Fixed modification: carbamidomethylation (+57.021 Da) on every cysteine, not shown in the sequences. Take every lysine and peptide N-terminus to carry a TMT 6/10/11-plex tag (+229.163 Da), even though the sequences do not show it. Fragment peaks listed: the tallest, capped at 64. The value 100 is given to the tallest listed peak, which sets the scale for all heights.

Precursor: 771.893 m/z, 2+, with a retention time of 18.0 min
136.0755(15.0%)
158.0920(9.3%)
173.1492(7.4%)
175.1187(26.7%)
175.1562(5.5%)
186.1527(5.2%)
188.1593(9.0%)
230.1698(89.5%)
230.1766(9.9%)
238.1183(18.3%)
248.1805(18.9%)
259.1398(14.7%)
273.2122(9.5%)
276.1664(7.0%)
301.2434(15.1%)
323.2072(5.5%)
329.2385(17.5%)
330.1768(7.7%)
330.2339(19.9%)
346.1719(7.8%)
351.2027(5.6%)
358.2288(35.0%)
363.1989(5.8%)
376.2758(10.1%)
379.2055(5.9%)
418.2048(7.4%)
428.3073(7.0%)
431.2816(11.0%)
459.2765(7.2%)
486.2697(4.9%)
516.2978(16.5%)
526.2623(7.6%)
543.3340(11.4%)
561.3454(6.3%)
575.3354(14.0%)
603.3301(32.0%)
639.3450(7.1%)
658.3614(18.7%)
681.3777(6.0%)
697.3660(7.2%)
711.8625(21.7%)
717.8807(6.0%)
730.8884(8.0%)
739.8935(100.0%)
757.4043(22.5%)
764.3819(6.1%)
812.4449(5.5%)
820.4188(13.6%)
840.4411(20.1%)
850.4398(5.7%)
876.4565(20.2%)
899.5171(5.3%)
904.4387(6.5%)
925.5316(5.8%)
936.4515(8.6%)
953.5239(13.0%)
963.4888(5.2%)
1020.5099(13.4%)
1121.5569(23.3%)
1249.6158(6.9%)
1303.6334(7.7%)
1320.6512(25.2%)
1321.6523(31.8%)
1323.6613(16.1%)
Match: QTGSPGM(+15.99)IYSTR
Confidence: 99%
Monoisotopic mass: 1541.7711 Da
Intensity explained: 59%
Bond coverage: 10 of 11
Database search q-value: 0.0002
Protein match: Voltage-gated potassium channel subunit beta-2 (Kcnab2, P62483)
Species: Rattus norvegicus
Neutral mass: 1541.771 Da
Labelled peaks:
136.0755 → immonium Y
158.0920 → y1-17
175.1187 → y1
230.1698 → cleaved tag
259.1398 → y2-17
276.1664 → y2
330.2339 → a1
346.1719 → y3-17
358.2288 → b1
363.1989 → y3
431.2816 → a2
459.2765 → b2
516.2978 → b3
526.2623 → y4
575.3354 → a4
603.3301 → b4
639.3450 → y5
739.8935 → prec-64^2
757.4043 → b6
840.4411 → b7-64
876.4565 → y8-64
904.4387 → b7
953.5239 → b8-64
963.4888 → y9-64
1020.5099 → y10-64
1121.5569 → y11-64
1249.6158 → b10-18

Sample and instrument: The specimen is from Rattus norvegicus. Conditions of this sample: material: whole brain. Digestion protease: trypsin. The measurements used Orbitrap Fusion as the mass spectrometer and HCD for fragmentation.